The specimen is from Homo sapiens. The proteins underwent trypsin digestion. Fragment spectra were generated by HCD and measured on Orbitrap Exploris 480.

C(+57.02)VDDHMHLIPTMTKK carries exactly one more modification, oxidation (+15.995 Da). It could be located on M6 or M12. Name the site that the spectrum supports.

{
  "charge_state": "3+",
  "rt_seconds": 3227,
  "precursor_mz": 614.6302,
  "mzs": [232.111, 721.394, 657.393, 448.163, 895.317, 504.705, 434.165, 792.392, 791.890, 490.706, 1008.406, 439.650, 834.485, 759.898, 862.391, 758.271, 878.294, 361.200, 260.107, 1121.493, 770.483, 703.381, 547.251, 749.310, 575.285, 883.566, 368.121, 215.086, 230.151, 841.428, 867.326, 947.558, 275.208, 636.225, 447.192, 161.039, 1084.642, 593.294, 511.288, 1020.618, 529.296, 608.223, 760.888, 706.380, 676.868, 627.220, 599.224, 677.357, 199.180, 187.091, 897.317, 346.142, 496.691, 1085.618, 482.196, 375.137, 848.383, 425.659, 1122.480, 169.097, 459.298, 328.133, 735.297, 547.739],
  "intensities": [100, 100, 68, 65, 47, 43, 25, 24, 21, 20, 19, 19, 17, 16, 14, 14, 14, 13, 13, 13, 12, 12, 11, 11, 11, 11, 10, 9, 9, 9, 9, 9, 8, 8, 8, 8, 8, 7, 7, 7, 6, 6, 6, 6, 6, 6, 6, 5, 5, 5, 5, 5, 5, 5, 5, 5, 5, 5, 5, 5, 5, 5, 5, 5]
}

For b7^2 at 448.163, y6 at 721.394 and b7 at 895.317, M12 gives a match and placement on M6 gives none. The site is M12, and the peptide is written C(+57.02)VDDHMHLIPTM(+15.99)TKK.

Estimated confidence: 0.99
Labelled peaks:
mz,ion
230.15,int(TK)
232.11,a2
260.11,b2
275.21,y2
328.13,int(PTM(+15.99)-18)
346.14,int(PTM(+15.99))
361.20,y6^2
368.12,int(DDH)
375.14,b3
447.19,int(PTM(+15.99)T)
448.16,b7^2
459.30,y4-64
504.71,b8^2
575.29,int(PTM(+15.99)TK)
593.29,precursor-64^3
599.22,a5
627.22,b5
657.39,y6-64
676.87,y11^2
703.38,y6-18
721.39,y6
758.27,b6
770.48,y7-64
791.89,y13^2
792.39,y13^2 isotope
834.49,y7
841.43,y14^2
848.38,b14^2
867.33,a7
883.57,y8-64
895.32,b7
947.56,y8
1008.41,b8
1020.62,y9-64
1121.49,b9